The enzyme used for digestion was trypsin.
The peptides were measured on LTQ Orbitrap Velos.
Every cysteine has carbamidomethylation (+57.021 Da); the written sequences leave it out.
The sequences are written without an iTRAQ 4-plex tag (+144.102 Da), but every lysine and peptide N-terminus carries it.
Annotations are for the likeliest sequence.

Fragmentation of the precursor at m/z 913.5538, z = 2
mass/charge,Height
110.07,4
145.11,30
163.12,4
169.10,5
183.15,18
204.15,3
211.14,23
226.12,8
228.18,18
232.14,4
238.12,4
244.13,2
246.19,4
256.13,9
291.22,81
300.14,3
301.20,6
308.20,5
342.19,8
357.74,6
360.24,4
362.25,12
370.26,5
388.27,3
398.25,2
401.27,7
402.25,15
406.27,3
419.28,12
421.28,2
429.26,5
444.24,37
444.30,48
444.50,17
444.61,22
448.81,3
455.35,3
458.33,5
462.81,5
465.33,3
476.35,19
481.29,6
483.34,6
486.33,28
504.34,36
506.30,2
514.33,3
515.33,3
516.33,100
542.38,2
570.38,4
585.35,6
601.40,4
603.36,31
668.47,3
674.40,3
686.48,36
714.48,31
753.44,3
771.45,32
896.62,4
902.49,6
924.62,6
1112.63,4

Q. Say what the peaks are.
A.
y1+	291.22
y2+	419.28
y3+	516.33
y4+	603.36
y5+	674.40
y6+	771.45
y7+	902.49
y9+	1112.63
b1+	232.14
b2+	504.34
b3+	601.40
b4+	714.48
b6+	924.62
b6++	462.81
y2-H2O+	401.27
y2-NH3+	402.25
y4-H2O+	585.35
y6-H2O+	753.44
b2-H2O+	486.33
a1+	204.15
a2+	476.35
a4+	686.48
a6+	896.62
PA internal	169.10
PI-CO internal	183.15
PI internal	211.14
PQ internal	226.12
PAS-H2O internal	238.12
PAS internal	256.13
MPA internal	300.14
PIP internal	308.20
PIM internal	342.19
KP internal	370.26
PIPI internal	421.28
KPI internal	483.34
intact tag	145.11

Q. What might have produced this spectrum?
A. SKPIPIMPASPQK
Probability: 99%

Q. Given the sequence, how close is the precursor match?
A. Against the calculated m/z of 913.5503, the error is +3.8 ppm.

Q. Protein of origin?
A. Dynamin-1-like protein (DNM1L, O00429), residues 607 to 619.